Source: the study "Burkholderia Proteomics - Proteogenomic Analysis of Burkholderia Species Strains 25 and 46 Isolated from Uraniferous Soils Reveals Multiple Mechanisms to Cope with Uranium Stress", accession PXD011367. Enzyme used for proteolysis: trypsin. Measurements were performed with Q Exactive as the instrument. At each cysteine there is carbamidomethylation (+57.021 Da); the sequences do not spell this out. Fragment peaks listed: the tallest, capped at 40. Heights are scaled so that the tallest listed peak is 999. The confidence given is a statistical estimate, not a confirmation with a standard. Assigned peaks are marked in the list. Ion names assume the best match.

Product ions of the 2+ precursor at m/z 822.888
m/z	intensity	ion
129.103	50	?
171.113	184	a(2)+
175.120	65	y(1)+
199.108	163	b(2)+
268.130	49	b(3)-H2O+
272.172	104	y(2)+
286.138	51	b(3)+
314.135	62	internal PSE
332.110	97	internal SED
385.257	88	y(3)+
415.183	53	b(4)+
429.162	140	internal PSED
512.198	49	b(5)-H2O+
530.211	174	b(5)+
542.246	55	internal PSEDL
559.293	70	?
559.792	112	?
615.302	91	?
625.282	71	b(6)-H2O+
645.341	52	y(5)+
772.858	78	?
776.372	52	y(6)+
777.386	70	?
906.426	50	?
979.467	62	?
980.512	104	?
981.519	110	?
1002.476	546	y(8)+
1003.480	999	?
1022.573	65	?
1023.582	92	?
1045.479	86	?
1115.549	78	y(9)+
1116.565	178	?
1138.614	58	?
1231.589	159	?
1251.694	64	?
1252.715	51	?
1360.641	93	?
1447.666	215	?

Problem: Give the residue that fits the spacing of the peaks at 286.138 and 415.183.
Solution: The peaks are 129.045 apart, matching glutamate (E) with residue mass 129.043.

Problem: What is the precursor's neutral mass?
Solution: 1643.761 Da, i.e. (m/z − 1.00728) × 2.

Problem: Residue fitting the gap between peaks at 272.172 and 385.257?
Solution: A difference of 113.085 is observed; it matches leucine or isoleucine (L/I), residue mass 113.084.

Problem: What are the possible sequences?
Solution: TPSEDLPEMMELPR
Reliability: firm
Also possible: none

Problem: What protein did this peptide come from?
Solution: CTP synthase (pyrG, A0AA89CH37, Burkholderia cepacia), residues 495 to 508 (other genes whose proteins hold it: 1).